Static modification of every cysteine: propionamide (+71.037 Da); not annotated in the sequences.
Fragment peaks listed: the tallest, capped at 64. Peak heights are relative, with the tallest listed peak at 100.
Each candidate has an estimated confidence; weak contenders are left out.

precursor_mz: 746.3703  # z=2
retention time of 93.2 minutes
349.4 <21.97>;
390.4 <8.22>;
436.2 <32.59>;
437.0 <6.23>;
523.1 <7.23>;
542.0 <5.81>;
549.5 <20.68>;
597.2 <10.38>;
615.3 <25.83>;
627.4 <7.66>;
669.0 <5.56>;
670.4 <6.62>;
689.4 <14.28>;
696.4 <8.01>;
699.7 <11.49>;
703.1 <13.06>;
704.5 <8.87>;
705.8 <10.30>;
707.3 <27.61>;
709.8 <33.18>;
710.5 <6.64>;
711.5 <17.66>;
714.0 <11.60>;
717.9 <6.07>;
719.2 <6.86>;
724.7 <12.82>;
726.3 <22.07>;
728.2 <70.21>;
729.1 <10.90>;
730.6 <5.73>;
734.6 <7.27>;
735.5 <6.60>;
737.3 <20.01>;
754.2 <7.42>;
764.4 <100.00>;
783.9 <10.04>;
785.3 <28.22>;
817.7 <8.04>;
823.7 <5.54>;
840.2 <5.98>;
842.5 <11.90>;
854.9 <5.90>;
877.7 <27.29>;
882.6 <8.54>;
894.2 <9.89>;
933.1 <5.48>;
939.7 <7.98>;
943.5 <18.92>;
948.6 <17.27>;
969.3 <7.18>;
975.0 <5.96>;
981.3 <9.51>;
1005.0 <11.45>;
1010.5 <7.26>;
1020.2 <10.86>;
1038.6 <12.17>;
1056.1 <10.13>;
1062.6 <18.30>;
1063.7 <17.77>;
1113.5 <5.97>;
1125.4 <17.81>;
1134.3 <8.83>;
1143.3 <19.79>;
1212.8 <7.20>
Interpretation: EDLADALGGTISSSR
Estimated confidence: 99%
PTMs: none | Elemental formula: C60H102N18O26 | Theoretical neutral mass: 1490.7213 Da | Precursor mass error: +3.2 ppm | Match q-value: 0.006 | Source protein: Electron transfer flavoprotein subunit alpha/FixB family protein (CPZ25_015220, A0A4P9CCM2) | Residues: 234-248 | Taxon: Eubacterium maltosivorans | Stretches of unproven order: E1-D5, S13-R15
Labelled peaks: 349.4 is y3 +SSR, 436.2 is y4 +S, 549.5 is y5 +I, 707.3 is y7 +GT, 764.4 is y8 +G, 877.7 is y9 +L, 948.6 is y10 +A, 615.3 is b6, 728.2 is b7 +L, 785.3 is b8 +G, 842.5 is b9 +G, 943.5 is b10 +T, 689.4 is y7-H2O, 597.2 is b6-H2O, 710.5 is b7-H2O, 1038.6 is b11-H2O, 737.3 is precursor-H2O++, 437.0 is y4 M+1, 729.1 is b7 M+1

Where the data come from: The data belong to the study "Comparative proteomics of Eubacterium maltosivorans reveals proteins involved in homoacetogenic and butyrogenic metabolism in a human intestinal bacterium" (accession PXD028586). Material from Eubacterium maltosivorans was analysed. Conditions of this sample: material: cells; time: late exponential phase. Digested with trypsin. Precursors were fragmented using CID; instrument: LTQ Orbitrap. Expect fragment mass errors of up to 0.5 m/z.